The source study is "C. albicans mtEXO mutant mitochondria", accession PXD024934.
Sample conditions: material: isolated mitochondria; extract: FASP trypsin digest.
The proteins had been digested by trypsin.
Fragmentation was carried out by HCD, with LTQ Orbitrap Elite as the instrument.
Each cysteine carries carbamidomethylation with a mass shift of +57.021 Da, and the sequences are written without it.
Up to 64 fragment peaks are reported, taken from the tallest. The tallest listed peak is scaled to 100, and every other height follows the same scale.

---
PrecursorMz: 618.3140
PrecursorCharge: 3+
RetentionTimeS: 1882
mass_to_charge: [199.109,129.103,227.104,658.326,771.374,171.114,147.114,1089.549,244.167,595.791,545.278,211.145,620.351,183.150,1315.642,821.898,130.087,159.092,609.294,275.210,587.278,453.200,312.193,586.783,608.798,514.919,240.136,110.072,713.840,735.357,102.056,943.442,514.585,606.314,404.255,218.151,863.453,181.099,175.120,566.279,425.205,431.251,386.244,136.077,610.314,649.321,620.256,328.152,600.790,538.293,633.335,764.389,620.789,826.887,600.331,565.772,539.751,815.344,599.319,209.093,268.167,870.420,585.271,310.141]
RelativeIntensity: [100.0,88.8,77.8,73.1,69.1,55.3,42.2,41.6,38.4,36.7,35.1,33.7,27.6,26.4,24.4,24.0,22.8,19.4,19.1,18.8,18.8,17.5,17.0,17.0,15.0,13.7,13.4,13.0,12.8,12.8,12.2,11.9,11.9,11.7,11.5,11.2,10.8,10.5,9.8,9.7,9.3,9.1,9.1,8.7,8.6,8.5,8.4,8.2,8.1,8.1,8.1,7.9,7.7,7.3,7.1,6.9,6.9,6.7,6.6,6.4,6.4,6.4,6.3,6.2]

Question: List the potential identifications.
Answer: LPTPEPEPEKESDEKK
Posterior probability: 0.99

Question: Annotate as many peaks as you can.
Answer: imm(E) = 102.056, y1-H2O = 129.103, y1-NH3 = 130.087, y1 = 147.114, int PT-CO = 171.114, int PT-H2O = 181.099, a2 = 183.150, int PT = 199.109, int PE-H2O = 209.093, b2 = 211.145, int PE = 227.104, y2 = 275.210, int TPE-H2O = 310.141, b3 = 312.193, int TPE = 328.152, y3-H2O = 386.244, y3 = 404.255, int PTPE = 425.205, int PEPE = 453.200, y13 3+ = 514.585, y13 3+ 13C = 514.919, b5 = 538.293, y9 2+ = 545.278, y10-H2O 2+ = 600.790, y5 = 606.314, y11-H2O 2+ = 649.321, y11 2+ = 658.326, y12-H2O 2+ = 713.840, y6 = 735.357, b7 = 764.389, y13 2+ = 771.374, y14 2+ = 821.898, y7 = 863.453, y15 2+ = 870.420, y9 = 1089.549, y11 = 1315.642